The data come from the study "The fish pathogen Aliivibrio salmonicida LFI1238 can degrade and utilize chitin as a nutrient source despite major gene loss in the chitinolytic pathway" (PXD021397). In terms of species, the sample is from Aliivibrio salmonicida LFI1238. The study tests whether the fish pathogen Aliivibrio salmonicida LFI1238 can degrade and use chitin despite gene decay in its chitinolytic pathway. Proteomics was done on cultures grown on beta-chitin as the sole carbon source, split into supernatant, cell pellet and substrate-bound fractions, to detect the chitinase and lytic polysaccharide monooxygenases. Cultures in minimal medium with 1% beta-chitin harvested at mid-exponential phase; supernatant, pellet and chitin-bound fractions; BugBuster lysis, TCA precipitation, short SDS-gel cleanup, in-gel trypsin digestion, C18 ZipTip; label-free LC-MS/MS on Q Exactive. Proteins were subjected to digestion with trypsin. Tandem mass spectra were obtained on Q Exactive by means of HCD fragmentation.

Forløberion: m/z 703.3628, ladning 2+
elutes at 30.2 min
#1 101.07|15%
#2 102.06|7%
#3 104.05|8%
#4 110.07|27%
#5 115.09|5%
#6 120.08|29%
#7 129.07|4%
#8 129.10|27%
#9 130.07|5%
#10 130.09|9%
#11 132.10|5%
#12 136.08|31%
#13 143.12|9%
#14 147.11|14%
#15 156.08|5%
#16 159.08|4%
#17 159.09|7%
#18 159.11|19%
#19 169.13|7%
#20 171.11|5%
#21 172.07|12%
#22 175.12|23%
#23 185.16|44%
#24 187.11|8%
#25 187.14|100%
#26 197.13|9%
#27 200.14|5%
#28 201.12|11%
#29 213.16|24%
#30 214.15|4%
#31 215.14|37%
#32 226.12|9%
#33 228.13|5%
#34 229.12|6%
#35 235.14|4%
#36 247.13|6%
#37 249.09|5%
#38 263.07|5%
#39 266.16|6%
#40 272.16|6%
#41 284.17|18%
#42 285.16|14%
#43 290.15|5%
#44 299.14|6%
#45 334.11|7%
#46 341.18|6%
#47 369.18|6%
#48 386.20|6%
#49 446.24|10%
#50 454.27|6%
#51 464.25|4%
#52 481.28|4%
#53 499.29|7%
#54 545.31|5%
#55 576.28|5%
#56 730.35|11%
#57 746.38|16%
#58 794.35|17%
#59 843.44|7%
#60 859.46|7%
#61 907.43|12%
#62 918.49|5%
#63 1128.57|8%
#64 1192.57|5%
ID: TLGNLIAM(ox)YEHK - 99%
Share of listed intensity explained: 55%
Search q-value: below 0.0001
Order not fixed by the main ion series: T1-L2, A7-M8, Y9-E10
Peak identities: [(102.06, "imm E"), (104.05, "imm M"), (110.07, "imm H"), (129.10, "y1-H2O"), (130.09, "y1-NH3"), (136.08, "imm Y"), (143.12, "int. LG-CO"), (147.11, "y1"), (171.11, "int. LG"), (172.07, "int. GN"), (187.14, "a2"), (197.13, "b2-H2O"), (200.14, "int. NL-CO"), (215.14, "b2"), (228.13, "int. NL"), (266.16, "y2-H2O"), (272.16, "b3"), (284.17, "y2"), (285.16, "int. LGN"), (369.18, "b4-NH3"), (386.20, "b4"), (481.28, "b5-H2O"), (499.29, "b5"), (576.28, "y4"), (730.35, "y6-CH4SO"), (794.35, "y6"), (843.44, "y7-CH4SO"), (907.43, "y7")]